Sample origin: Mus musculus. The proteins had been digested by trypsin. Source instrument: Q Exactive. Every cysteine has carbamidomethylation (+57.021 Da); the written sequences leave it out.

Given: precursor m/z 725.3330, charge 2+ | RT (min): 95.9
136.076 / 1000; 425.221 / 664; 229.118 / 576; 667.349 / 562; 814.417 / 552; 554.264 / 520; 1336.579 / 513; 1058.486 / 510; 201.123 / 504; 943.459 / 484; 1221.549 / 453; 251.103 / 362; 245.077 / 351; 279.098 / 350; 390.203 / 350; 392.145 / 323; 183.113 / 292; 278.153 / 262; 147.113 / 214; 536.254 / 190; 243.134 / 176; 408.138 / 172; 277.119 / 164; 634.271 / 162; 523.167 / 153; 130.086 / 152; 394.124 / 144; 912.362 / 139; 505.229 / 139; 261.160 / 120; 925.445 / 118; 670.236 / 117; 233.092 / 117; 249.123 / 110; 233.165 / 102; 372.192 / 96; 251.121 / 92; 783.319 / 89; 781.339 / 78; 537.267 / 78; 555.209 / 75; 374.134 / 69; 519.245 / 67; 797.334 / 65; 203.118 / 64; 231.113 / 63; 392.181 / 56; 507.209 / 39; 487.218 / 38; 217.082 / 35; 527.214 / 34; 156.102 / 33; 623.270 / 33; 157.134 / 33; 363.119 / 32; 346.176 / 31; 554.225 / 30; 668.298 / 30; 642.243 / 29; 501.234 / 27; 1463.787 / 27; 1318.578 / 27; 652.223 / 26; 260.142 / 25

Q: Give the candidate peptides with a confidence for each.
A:
* IDYDEFLEFMK | 0.99

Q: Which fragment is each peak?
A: y1-NH3 = 130.086, Y immonium = 136.076, y1 = 147.113, a2 = 201.123, internal DE-CO = 217.082, b2 = 229.118, internal FL-CO = 233.165, internal LE = 243.134, internal DE = 245.077, internal EF-CO = 249.123, internal DY-CO = 251.103, y2-H2O = 260.142, internal FL = 261.160, internal EF = 277.119, y2 = 278.153, internal DY = 279.098, internal EFL-H2O = 372.192, internal DEF-H2O = 374.134, internal EFL = 390.203, internal DEF = 392.145, b3 = 392.181, internal DYD = 394.124, internal YDE = 408.138, y3 = 425.221, internal DEFL = 505.229, b4 = 507.209, internal EFLE = 519.245, internal DYDE = 523.167, y4-H2O = 536.254, internal FLEF = 537.267, y4 = 554.264, internal YDEF = 555.209, y5 = 667.349, b6 = 783.319, y6 = 814.417, y7-H2O = 925.445, y7 = 943.459, y8 = 1058.486, y9 = 1221.549, y10 = 1336.579

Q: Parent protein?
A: Troponin C, slow skeletal and cardiac muscles (Tnnc1, P19123), residues 148 to 158.

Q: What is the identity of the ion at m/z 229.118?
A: The ion observed at m/z 229.118 is b2. It represents the first 2 residues (ID), charge 1+.

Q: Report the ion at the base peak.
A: m/z 136.076: Y immonium, the immonium ion of tyrosine.